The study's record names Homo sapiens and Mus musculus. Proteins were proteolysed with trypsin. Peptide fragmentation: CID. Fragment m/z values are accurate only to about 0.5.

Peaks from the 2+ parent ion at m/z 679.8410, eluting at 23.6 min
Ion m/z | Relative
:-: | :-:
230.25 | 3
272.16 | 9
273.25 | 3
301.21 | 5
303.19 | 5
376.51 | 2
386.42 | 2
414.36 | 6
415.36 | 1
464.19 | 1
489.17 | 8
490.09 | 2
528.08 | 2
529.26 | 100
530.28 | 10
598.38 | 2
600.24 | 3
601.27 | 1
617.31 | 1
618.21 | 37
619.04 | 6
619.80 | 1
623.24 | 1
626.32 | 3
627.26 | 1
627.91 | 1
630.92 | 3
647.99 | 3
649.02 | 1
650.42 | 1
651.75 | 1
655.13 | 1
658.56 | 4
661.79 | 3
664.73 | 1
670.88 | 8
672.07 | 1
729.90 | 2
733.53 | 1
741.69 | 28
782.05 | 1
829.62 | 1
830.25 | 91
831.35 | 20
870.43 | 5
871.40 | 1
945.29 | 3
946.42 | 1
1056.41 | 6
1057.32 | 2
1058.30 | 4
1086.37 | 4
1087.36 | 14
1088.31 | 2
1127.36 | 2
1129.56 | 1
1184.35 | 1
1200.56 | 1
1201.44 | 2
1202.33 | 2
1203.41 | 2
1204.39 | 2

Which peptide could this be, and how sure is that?
[TMT6plex]-AIDPDEGEAGR - 0.99

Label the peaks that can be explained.
301.21 is b1, 303.19 is y3, 414.36 is b2, 415.36 is b2 iso1, 489.17 is y5, 490.09 is y5 iso1, 529.26 is b3, 530.28 is b3 iso1, 600.24 is y6-H2O, 618.21 is y6, 619.04 is y6 iso1, 626.32 is b4, 627.26 is b4 iso1, 670.88 is prec-H2O++, 830.25 is y8, 831.35 is y8 iso1, 870.43 is b6, 871.40 is b6 iso1, 945.29 is y9, 946.42 is y9 iso1, 1056.41 is b8, 1057.32 is b8 iso1, 1058.30 is y10

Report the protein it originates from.
Cadherin EGF LAG seven-pass G-type receptor 2 (CELSR2, Q9HCU4, Homo sapiens), residues 205 to 215; it is shared, with other genes numbering 1.

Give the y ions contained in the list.
y3, y5, y6, y8, y9 and y10.